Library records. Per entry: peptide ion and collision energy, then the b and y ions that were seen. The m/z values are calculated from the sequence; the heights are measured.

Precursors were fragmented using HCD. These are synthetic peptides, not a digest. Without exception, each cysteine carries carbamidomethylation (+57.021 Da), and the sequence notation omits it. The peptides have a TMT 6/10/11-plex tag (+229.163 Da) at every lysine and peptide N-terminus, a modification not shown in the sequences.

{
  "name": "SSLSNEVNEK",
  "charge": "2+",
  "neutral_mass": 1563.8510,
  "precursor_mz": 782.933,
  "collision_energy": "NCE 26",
  "peaks": [[317.202, 500, "b1"], [376.276, 1000, "y1"], [404.234, 390, "b2"], [505.318, 310, "y2"], [517.318, 680, "b3"], [604.350, 350, "b4"], [619.361, 670, "y3"], [718.430, 710, "y4"], [847.436, 900, "b6"], [946.504, 500, "b7"], [961.515, 330, "y6"], [1048.547, 660, "y7"], [1060.547, 200, "b8"], [1161.631, 250, "y8"], [1189.590, 520, "b9"], [1248.663, 350, "y9"]]
}

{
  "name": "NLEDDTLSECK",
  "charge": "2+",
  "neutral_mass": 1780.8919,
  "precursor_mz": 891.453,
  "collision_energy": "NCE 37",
  "peaks": [[344.213, 980, "b1"], [376.276, 500, "y1"], [457.297, 400, "b2"], [536.306, 660, "y2"], [586.340, 410, "b3"], [665.349, 270, "y3"], [701.367, 720, "b4"], [752.381, 620, "y4"], [816.394, 1000, "b5"], [865.465, 270, "y5"], [917.441, 410, "b6"], [966.513, 670, "y6"], [1030.525, 250, "b7"], [1081.540, 410, "y7"], [1117.557, 170, "b8"], [1196.567, 290, "y8"], [1246.600, 180, "b9"], [1325.609, 230, "y9"], [1406.631, 70, "b10"], [1438.693, 150, "y10"]]
}

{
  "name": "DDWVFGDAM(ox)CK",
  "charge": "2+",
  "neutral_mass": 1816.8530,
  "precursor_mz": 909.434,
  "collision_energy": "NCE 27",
  "peaks": [[345.197, 260, "b1"], [376.276, 140, "y1"], [460.224, 1000, "b2"], [536.306, 110, "y2"], [646.303, 270, "b3"], [683.342, 50, "y3"], [745.372, 400, "b4"], [754.379, 370, "y4"], [869.406, 60, "y5"], [892.440, 210, "b5"], [926.427, 150, "y6"], [949.462, 40, "b6"], [1064.489, 300, "b7"], [1073.496, 160, "y7"], [1135.526, 30, "b8"], [1172.564, 50, "y8"], [1282.561, 10, "b9"], [1358.643, 100, "y9"], [1473.670, 20, "y10"]]
}

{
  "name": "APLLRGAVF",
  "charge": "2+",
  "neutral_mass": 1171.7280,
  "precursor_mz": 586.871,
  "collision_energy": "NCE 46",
  "peaks": [[166.086, 120, "y1"], [265.155, 50, "y2"], [301.207, 700, "b1"], [390.768, 100, "b5++"], [398.260, 200, "b2"], [419.279, 50, "b6++"], [454.798, 40, "b7++"], [511.344, 1000, "b3"], [549.314, 110, "y5"], [624.428, 350, "b4"], [662.398, 110, "y6"], [775.482, 50, "y7"], [872.535, 350, "y8"]]
}

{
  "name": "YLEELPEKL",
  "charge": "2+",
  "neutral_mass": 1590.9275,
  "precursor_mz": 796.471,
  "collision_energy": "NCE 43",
  "peaks": [[132.102, 10, "y1"], [393.234, 1000, "b1"], [489.360, 380, "y2"], [506.318, 400, "b2"], [635.360, 690, "b3"], [715.455, 880, "y4"], [730.924, 20, "b8++"], [764.403, 960, "b4"], [828.539, 140, "y5"], [877.487, 240, "b5"], [957.582, 50, "y6"], [1086.624, 50, "y7"], [1103.582, 20, "b7"], [1199.708, 30, "y8"]]
}

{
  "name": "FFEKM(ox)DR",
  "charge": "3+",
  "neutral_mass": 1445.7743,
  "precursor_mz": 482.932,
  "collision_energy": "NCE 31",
  "peaks": [[175.119, 1000, "y1"], [290.146, 40, "y2"], [377.239, 120, "b1"], [397.723, 120, "y4++"], [505.807, 400, "b4++"], [524.307, 107, "b2"], [535.779, 93, "y6++"], [579.325, 133, "b5++"], [636.839, 586, "b6++"], [653.350, 160, "b3"], [1070.550, 40, "y6"]]
}

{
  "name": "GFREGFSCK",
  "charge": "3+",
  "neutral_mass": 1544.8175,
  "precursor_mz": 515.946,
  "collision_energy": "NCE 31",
  "peaks": [[268.657, 290, "y2++"], [287.192, 170, "b1"], [295.684, 390, "b3++"], [312.173, 130, "y3++"], [360.206, 150, "b4++"], [376.276, 1000, "y1"], [385.707, 20, "y4++"], [388.716, 110, "b5++"], [434.260, 320, "b2"], [462.250, 80, "b6++"], [505.766, 100, "b7++"]]
}

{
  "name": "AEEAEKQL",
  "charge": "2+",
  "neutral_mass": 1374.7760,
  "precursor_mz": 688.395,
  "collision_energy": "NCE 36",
  "peaks": [[301.207, 620, "b1"], [430.250, 690, "b2"], [558.819, 640, "b6++"], [559.292, 800, "b3"], [617.418, 620, "y3"], [622.848, 920, "b7++"], [630.330, 530, "b4"], [746.461, 460, "y4"], [759.372, 1000, "b5"], [817.498, 870, "y5"], [946.541, 660, "y6"], [1075.583, 840, "y7"]]
}

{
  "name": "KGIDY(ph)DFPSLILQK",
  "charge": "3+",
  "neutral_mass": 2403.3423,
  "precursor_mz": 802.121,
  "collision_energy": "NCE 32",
  "peaks": [[294.218, 30, "b1++"], [309.213, 30, "y3++"], [322.728, 20, "b2++"], [376.276, 280, "y1"], [379.270, 60, "b3++"], [436.784, 340, "b4++"], [504.334, 410, "y2"], [514.339, 160, "y7++"], [558.299, 40, "b5++"], [587.428, 10, "b1"], [587.873, 30, "y8++"], [615.812, 1000, "b6++"], [617.418, 610, "y3"], [689.346, 700, "b7++"], [730.502, 340, "y4"], [737.873, 120, "b8++"], [757.534, 10, "b3"], [781.389, 170, "b9++"], [837.931, 180, "b10++"], [843.586, 90, "y5"], [872.561, 30, "b4"], [894.473, 210, "b11++"], [930.619, 130, "y6"], [951.015, 70, "b12++"], [1015.044, 30, "b13++"], [1027.671, 270, "y7"], [1115.590, 30, "b5"], [1174.740, 90, "y8"], [1230.617, 60, "b6"], [1377.686, 100, "b7"], [1532.796, 20, "y10"]]
}

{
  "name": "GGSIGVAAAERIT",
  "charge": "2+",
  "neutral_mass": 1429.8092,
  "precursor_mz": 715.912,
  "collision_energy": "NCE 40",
  "peaks": [[120.066, 30, "y1"], [233.150, 80, "y2"], [287.192, 200, "b1"], [344.213, 160, "b2"], [389.251, 460, "y3"], [431.245, 530, "b3"], [518.293, 60, "y4"], [544.329, 300, "b4"], [589.330, 70, "y5"], [599.841, 950, "b11++"], [601.351, 1000, "b5"], [656.383, 100, "b12++"], [660.367, 110, "y6"], [700.419, 810, "b6"], [731.405, 130, "y7"], [771.456, 650, "b7"], [830.473, 50, "y8"], [842.493, 430, "b8"], [887.495, 220, "y9"], [913.530, 220, "b9"], [1000.579, 70, "y10"], [1042.573, 200, "b10"], [1087.611, 40, "y11"], [1144.632, 60, "y12"]]
}

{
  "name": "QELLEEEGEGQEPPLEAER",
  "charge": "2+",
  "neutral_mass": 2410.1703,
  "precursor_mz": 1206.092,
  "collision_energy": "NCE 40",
  "peaks": [[175.119, 410, "y1"], [304.162, 40, "y2"], [358.229, 460, "b1"], [375.199, 270, "y3"], [487.271, 880, "b2"], [504.241, 50, "y4"], [600.355, 540, "b3"], [713.440, 310, "b4"], [714.378, 60, "y6"], [811.431, 1000, "y7"], [842.482, 300, "b5"], [940.473, 50, "y8"], [971.525, 180, "b6"], [1100.567, 100, "b7"], [1125.553, 160, "y10"], [1157.589, 60, "b8"], [1286.631, 70, "b9"], [1311.618, 140, "y12"], [1343.653, 40, "b10"], [1440.660, 80, "y13"], [1471.711, 40, "b11"], [1569.703, 30, "y14"], [1600.754, 30, "b12"], [1698.745, 40, "y15"], [1811.829, 30, "y16"]]
}

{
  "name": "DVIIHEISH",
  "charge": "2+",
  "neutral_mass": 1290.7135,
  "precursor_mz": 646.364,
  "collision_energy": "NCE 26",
  "peaks": [[156.077, 1000, "y1"], [243.109, 660, "y2"], [356.193, 300, "y3"], [404.250, 280, "b5++"], [444.266, 80, "b2"], [468.771, 920, "b6++"], [485.235, 160, "y4"], [525.313, 520, "b7++"], [557.350, 200, "b3"], [568.829, 660, "b8++"], [622.294, 140, "y5"], [670.434, 470, "b4"], [735.378, 60, "y6"], [807.493, 280, "b5"], [848.462, 90, "y7"], [936.535, 750, "b6"], [1049.619, 910, "b7"], [1136.651, 700, "b8"]]
}

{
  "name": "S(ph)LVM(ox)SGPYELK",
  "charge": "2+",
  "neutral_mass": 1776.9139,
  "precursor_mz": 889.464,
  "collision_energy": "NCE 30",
  "peaks": [[376.276, 1000, "y1"], [397.169, 590, "b1"], [439.763, 20, "y5++"], [489.360, 690, "y2"], [510.253, 80, "b2"], [609.321, 450, "b3"], [618.402, 210, "y3"], [756.356, 100, "b4"], [781.466, 40, "y4"], [878.518, 380, "y5"], [935.540, 420, "y6"], [1022.572, 350, "y7"], [1169.607, 120, "y8"], [1268.676, 60, "y9"], [1381.760, 60, "y10"], [1402.653, 20, "b10"]]
}

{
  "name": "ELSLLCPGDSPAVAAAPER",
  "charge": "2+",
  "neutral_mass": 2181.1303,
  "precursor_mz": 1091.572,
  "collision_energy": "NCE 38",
  "peaks": [[175.119, 220, "y1"], [359.213, 660, "b1"], [401.214, 190, "y3"], [472.297, 360, "b2"], [543.289, 100, "y5"], [559.329, 880, "b3"], [614.326, 130, "y6"], [672.413, 660, "b4"], [713.394, 40, "y7"], [785.497, 590, "b5"], [881.484, 180, "y9"], [945.528, 400, "b6"], [968.516, 1000, "y10"], [1083.543, 60, "y11"], [1140.564, 60, "y12"], [1214.629, 130, "b9"], [1237.617, 580, "y13"], [1301.661, 40, "b10"], [1397.648, 260, "y14"], [1469.751, 20, "b12"], [1510.732, 150, "y15"], [1623.816, 40, "y16"], [1710.848, 60, "y17"], [1823.932, 20, "y18"]]
}